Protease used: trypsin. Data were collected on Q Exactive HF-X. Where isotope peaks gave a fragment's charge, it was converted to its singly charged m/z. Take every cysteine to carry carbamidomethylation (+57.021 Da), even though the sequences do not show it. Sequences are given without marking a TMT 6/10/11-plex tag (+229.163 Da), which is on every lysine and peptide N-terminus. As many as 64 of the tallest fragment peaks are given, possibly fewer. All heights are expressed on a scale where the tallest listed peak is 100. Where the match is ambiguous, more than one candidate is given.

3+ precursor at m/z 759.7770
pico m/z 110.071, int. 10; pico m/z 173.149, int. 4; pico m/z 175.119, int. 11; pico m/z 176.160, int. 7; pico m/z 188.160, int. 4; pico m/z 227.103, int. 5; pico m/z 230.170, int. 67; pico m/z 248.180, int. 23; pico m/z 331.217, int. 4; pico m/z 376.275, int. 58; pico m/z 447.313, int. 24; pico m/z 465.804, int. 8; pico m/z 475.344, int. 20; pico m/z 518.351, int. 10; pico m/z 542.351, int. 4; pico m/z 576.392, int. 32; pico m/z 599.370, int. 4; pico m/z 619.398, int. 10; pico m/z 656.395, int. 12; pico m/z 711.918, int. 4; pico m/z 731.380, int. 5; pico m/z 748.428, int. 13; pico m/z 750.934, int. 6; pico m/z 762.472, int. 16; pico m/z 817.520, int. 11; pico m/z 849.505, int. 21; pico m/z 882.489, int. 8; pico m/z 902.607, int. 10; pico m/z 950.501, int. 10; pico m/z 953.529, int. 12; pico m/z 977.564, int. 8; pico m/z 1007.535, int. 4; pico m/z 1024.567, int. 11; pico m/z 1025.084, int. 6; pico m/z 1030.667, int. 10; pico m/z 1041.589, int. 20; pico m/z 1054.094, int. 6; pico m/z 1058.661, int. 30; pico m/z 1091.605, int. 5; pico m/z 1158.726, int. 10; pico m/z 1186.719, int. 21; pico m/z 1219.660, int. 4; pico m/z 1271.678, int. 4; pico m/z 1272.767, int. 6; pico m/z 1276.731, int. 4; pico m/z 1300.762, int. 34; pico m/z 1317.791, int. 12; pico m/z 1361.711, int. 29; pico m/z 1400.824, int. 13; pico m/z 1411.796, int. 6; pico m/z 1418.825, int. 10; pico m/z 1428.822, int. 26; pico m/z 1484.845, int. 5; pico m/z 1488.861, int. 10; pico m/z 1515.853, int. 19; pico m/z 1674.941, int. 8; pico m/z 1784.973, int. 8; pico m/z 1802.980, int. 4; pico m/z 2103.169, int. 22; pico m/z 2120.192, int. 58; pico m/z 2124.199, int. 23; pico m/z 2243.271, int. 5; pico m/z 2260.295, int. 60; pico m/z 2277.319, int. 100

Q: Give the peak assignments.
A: y1 +K 376.275 | y2 +V 475.344 | y3 +T 576.392 | y4 +W 762.472 | y5 +S 849.505 | y6 +Q 977.564 | y7 +N 1091.605 | y8 +Q 1219.660 | b1 +T 331.217 | b3 +EK 817.520 | b4++ +L 465.804 | b5 +Q 1058.661 | b6 +Q 1186.719 | b7 +N 1300.762 | b8 +Q 1428.822 | b9 +S 1515.853 | b11 +WT 1802.980 | b8-NH3 1411.796 | b11-H2O 1784.973 | a5 1030.667 | a6 1158.726 | a7 1272.767 | a8 1400.824 | precursor 2277.319 | tag ion 230.170

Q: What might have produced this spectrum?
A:
#1 TEKLQQNQSWTVK [99%]

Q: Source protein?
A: F-box only protein 50 (NCCRP1, Q6ZVX7), residues 143 to 155.

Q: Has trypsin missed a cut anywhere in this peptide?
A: The chain stayed uncut after K3, which makes 1.

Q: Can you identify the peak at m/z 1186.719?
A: The identity of the m/z 1186.719 peak is b6: the first 6 residues (TEKLQQ), charge 1+.